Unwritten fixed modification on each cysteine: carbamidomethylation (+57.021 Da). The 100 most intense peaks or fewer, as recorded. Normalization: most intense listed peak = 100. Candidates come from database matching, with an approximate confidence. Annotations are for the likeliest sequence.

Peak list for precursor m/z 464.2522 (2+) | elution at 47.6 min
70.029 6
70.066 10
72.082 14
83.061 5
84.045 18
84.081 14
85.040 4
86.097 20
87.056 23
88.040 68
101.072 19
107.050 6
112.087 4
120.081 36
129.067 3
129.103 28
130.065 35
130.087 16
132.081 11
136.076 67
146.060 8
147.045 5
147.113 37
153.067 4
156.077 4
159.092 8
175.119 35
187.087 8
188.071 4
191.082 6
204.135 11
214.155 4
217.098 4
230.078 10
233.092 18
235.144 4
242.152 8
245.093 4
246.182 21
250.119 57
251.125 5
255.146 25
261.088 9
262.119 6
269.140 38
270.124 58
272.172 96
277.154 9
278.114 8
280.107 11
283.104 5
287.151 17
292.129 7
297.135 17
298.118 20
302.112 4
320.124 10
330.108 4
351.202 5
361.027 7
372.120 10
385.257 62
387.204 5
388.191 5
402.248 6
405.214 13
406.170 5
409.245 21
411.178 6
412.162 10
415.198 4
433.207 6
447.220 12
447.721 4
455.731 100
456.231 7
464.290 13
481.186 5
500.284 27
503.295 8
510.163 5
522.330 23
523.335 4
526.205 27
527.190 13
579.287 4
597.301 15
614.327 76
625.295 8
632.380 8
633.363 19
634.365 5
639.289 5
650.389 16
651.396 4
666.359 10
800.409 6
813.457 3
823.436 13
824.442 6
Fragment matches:
147.113	y1 +K
246.182	y2 +V
409.245	y3 +Y
522.330	y4 +L
650.389	y5 +Q
813.457	y6 +Y
278.114	b2 +NY
406.170	b3 +Q
129.103	y1-H2O
130.087	y1-NH3
633.363	y5-NH3
261.088	b2-NH3
87.056	a1
250.119	a2
405.214	int. YQL
72.082	immonium V
84.045	immonium Q-NH3
84.081	immonium K-NH3
86.097	immonium L/I
101.072	immonium Q
136.076	immonium Y
251.125	a2 M+1
523.335	y4 M+1
634.365	y5-NH3 M+1
651.396	y5 M+1
Proposed peptides:
* NYQLYVK	99%
Modified residues: none; Chemical formula: C44H66N10O12; Explained intensity: 29%; Bond coverage: 6 of 6; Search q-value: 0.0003; From protein: Dipeptidyl peptidase IV (PBR_2849, D8DT96); Position in protein: 124-130; Species: Segatella baroniae; Stretches of unproven order: none
Likely interfering peptide: QWNDIPR, 2+, precursor 464.74. Ions: y1 175.119, y2 272.172, y3 385.257, y4 500.284, y5 614.327, y6 800.409

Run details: Biological source: Segatella baroniae B14. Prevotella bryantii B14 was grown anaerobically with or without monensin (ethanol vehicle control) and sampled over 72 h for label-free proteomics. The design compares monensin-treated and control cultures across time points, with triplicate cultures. The sample: strain: B14; material: cells; medium: M2-B. Protease: trypsin. The mass spectrometer used was Q Exactive HF, with HCD as the fragmentation method.